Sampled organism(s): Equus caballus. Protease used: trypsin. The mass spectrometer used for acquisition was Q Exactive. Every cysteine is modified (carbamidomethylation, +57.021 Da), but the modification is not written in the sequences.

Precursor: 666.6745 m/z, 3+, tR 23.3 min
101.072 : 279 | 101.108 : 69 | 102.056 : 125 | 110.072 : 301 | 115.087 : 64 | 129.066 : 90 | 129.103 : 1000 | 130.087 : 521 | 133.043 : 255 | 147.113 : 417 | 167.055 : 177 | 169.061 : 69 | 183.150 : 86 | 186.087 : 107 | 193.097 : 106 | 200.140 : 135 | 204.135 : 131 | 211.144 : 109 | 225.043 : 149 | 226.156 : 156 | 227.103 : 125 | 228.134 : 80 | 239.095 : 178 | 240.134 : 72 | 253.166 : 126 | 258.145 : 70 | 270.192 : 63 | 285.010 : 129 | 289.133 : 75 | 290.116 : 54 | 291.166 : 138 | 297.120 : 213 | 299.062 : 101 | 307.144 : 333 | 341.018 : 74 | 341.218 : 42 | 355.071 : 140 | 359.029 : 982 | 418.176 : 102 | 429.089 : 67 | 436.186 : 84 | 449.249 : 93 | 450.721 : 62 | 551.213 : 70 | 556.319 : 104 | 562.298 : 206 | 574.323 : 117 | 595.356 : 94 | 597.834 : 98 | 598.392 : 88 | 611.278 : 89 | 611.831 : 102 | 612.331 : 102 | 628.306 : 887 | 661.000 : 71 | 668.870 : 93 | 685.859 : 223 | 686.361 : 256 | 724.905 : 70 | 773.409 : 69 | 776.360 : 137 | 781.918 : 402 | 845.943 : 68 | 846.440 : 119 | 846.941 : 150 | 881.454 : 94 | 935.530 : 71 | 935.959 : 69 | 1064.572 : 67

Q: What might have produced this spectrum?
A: NLREDIRPEVPKDECK
Confidence: high, 99%

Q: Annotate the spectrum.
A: {"147.113": "y1", "307.144": "y2", "436.186": "y3", "551.213": "y4", "776.360": "y6", "685.859": "y11^2", "228.134": "b2", "628.306": "b5", "449.249": "b7^2", "562.298": "b9^2", "611.831": "b10^2", "781.918": "b13^2", "846.440": "b14^2", "129.103": "y1-H2O", "130.087": "y1-NH3", "289.133": "y2-H2O", "290.116": "y2-NH3", "418.176": "y3-H2O", "611.278": "b5-NH3", "773.409": "b13-NH3^2", "200.140": "a2", "661.000": "precursor-NH3^3", "101.108": "imm. K", "102.056": "imm. E", "133.043": "imm. C(cam)", "612.331": "b10^2 isotope", "686.361": "y11^2 isotope", "846.941": "b14^2 isotope"}

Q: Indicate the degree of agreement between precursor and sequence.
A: The computed m/z is 666.6740; the error is therefore +0.8 ppm.

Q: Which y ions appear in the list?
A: y1, y2, y3, y4, y6 and y11.

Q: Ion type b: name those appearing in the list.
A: b2, b5, b7, b9, b10, b13 and b14.

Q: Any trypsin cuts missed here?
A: Yes; the enzyme missed 2, after R3 and K12.